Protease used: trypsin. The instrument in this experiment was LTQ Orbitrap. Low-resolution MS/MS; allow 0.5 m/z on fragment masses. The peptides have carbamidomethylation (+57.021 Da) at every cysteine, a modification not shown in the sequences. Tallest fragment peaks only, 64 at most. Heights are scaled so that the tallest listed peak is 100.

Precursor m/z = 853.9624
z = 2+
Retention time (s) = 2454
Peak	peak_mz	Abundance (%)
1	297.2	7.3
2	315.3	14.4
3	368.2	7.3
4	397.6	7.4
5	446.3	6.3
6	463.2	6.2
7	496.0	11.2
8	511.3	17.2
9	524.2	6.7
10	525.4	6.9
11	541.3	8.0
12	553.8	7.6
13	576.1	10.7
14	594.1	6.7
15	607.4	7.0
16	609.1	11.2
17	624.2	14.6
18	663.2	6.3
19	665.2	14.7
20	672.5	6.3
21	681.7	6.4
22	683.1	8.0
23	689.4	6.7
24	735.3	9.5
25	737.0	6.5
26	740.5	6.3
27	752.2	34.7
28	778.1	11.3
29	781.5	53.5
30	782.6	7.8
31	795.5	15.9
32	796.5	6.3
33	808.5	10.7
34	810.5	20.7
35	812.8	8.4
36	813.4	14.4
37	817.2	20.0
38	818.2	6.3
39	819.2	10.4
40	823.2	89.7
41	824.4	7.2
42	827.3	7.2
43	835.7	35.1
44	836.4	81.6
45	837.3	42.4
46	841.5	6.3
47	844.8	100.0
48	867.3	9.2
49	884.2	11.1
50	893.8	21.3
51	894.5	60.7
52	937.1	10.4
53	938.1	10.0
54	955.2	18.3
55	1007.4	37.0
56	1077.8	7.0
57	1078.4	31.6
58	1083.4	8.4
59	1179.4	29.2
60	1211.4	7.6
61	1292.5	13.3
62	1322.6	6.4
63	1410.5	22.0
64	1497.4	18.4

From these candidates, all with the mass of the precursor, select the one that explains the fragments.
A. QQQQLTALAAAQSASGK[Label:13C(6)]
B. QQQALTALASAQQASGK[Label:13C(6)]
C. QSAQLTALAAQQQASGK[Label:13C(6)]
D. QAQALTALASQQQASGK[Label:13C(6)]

The peptide is QSAQLTALAAQQQASGK[Label:13C(6)] (C).

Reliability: 0.99
Fragment ions: 297.2 is y3, 368.2 is y4, 496.0 is y5, 511.3 is b5-NH3, 624.2 is y6, 683.1 is b7-NH3, 735.3 is y7-NH3, 752.2 is y7, 813.4 is b8, 823.2 is y8, 824.4 is y8+i, 844.8 is parent-H2O^2, 867.3 is b9-NH3, 884.2 is b9, 894.5 is y9, 955.2 is b10, 1007.4 is y10, 1078.4 is y11, 1083.4 is b11, 1179.4 is y12, 1211.4 is b12, 1292.5 is y13, 1322.6 is b13-NH3, 1410.5 is b14, 1497.4 is b15